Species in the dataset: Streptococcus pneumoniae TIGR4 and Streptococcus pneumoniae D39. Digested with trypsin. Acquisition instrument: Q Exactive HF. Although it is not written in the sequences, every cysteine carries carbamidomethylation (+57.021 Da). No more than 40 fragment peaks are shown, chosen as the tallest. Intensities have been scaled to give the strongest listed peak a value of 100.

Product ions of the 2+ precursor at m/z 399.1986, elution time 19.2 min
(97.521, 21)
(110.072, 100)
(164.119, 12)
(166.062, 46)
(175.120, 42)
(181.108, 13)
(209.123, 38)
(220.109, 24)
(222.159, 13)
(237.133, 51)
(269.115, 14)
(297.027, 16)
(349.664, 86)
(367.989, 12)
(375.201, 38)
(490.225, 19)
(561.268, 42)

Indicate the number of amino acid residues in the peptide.
The peptide is 7 residues long.

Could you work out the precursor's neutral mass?
The calculation (m/z − 1.00728) × 2 returns 796.383 Da.

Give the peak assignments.
y1 = 175.120, y3 = 375.201, y4 = 490.225, y5 = 561.268, y6²⁺ = 349.664, b2 = 237.133, Imm-H = 110.072

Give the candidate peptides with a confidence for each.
{"VHADAER": "99%"}

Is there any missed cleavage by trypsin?
None were missed.

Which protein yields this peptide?
ATP-dependent Clp protease proteolytic subunit (clpP, Q04LF4, Streptococcus pneumoniae), residues 165 to 171.

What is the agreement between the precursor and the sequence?
The mass error is -0.1 ppm, as the calculated m/z is 399.1987.